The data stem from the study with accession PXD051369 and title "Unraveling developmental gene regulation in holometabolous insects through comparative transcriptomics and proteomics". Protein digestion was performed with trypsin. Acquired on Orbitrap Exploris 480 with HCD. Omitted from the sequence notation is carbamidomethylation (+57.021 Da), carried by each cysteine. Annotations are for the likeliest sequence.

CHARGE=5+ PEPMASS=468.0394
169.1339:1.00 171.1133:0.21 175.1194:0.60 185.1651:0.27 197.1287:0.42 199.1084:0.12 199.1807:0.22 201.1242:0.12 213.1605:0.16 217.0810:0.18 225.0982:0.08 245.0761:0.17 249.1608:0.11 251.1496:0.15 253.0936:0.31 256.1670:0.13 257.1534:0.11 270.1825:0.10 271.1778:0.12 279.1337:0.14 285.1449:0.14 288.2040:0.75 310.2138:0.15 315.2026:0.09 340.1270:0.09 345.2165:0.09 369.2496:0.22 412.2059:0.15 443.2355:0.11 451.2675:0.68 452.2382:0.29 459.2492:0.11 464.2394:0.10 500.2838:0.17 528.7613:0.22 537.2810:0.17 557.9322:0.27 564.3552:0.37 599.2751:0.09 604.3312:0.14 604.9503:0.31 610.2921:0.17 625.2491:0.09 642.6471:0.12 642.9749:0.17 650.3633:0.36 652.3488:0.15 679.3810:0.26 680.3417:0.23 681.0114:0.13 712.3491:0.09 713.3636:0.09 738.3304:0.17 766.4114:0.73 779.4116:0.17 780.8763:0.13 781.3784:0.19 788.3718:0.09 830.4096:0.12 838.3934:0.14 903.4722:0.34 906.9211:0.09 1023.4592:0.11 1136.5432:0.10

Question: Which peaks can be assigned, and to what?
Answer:
  175.12 y1
  288.20 y2
  451.27 y3
  564.36 y4
  679.38 y5
  766.41 y6
  903.47 y7
  452.24 y7 2+
  712.35 y11 2+
  780.88 y12 2+
  838.39 y13 2+
  906.92 y14 2+
  604.95 y14 3+
  642.65 y15 3+
  680.34 y16 3+
  713.36 y17 3+
  199.11 b2
  271.18 y2-NH3
  443.24 y7-H2O 2+
  171.11 a2
  270.18 a3
  169.13 internal PV-CO
  185.17 internal VL-CO
  197.13 internal PV
  213.16 internal VL
  217.08 internal DE-CO
  225.10 internal HS
  245.08 internal DE
  251.15 internal LH
  253.09 internal HD
  310.21 internal PVL
  340.13 internal HSD
  781.38 y12 2+ M+1

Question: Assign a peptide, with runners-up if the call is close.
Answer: TPVLLHDHDEYIHSDIYLR (99%)

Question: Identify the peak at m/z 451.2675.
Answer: m/z 451.2675, ion y3, the last 3 residues (YLR), charge 1+.